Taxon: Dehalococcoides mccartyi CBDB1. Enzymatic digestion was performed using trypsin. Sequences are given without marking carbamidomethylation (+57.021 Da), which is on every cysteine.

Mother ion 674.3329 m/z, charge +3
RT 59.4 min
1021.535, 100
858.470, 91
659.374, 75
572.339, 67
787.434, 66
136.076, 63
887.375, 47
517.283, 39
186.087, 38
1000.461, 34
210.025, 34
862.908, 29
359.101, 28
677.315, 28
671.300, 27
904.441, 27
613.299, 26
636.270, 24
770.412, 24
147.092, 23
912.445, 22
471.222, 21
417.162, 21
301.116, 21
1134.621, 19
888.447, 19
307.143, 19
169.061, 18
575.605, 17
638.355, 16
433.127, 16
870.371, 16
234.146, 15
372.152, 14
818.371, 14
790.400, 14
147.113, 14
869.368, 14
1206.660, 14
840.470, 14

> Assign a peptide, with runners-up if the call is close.
1. GQDAVSEEAIYAQSPQLSK, firm

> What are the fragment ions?
147.113: y1, 234.146: y2, 572.339: y5, 659.374: y6, 787.434: y7, 858.470: y8, 1021.535: y9, 1134.621: y10, 186.087: b2, 301.116: b3, 372.152: b4, 471.222: b5, 887.375: b9, 1000.461: b10, 770.412: y7-NH3, 169.061: b2-NH3, 869.368: b9-H2O, 417.162: internal-SEEA, 136.076: Imm-Y

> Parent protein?
Uncharacterized protein (cbdbA267, A0A916NXY6), residues 68 to 86.

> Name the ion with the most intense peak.
That's y9 at m/z 1021.535, in other words the last 9 residues (YAQSPQLSK), charge 1+.

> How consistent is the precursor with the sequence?
The calculated value is m/z 674.3322, and the resulting error is +1.0 ppm.